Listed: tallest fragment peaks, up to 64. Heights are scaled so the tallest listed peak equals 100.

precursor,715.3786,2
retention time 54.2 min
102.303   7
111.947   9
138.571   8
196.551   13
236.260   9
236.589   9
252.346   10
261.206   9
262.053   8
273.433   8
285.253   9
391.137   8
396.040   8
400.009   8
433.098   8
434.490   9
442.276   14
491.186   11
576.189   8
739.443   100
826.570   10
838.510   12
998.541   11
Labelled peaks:
m/z 442.276: y4
m/z 739.443: y7
m/z 838.510: y8
m/z 998.541: y9
Putative IDs: {"VSGSTC[Carbamidomethyl]VPLSPAVR": "90%"}
PTMs: carbamidomethylation on C6
Chemical formula: C60H104N18O20S
Theoretical neutral mass: 1428.7395 Da
Mass error: +2.2 ppm
Share of listed intensity explained: 45%
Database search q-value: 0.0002
Neutral mass: 1428.743 Da
Residues the ladder does not order: V1-T5, P8-S10, P11-R14

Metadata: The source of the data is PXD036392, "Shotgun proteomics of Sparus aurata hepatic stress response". Species of origin: Sparus aurata. Cleaved with trypsin. Data were collected on Q Exactive.